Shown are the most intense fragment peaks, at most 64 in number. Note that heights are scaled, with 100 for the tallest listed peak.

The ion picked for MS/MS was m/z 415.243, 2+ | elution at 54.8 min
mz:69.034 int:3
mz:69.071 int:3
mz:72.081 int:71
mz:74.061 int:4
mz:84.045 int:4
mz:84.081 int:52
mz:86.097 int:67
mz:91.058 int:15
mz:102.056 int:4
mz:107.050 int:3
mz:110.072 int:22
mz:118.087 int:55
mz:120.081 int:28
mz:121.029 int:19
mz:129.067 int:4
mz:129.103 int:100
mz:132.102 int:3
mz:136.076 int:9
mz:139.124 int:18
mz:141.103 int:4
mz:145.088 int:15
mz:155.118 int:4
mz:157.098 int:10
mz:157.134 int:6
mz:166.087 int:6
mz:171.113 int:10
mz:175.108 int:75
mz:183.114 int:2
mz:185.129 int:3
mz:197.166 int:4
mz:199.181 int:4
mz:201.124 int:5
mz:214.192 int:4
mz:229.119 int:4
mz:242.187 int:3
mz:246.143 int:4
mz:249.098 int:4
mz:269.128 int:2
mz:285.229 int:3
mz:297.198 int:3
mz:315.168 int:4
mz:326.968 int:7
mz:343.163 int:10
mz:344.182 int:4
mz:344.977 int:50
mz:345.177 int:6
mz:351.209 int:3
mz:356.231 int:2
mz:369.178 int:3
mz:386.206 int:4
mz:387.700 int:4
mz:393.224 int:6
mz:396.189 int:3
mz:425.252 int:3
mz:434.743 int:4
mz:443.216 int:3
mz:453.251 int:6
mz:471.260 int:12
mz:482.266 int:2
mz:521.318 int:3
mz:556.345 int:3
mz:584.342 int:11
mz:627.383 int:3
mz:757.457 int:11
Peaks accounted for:
y1	118.087
y2	175.108
y3	246.143
b2	242.187
b4	356.231
b5	471.260
b6	584.342
y2-H2O	157.098
b5-H2O	453.251
a2	214.192
a6	556.345
int(LGGD)	343.163
immonium V	72.081
immonium K-NH3	84.081
immonium L/I	86.097
Best candidate: KLGGDLAGV
Reliability: high, 98%
Modifications: none; Chemical formula: C36H64N10O12; Intensity explained: 47%; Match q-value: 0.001; Source protein: RCC1-like G exchanging factor-like protein (RCC1L, Q96I51); Protein positions: 275-283; Organism: Homo sapiens; Neutral mass: 828.471 Da

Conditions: Species sampled: Homo sapiens. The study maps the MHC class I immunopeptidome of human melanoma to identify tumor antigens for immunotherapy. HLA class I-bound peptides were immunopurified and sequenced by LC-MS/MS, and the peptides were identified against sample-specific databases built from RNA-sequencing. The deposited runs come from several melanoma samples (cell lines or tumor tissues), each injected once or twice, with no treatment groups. Sample conditions: extract: MHC class I immunoprecipitated peptides. Note that the peptides were measured with no protease digestion. Spectrometer: orbitrap.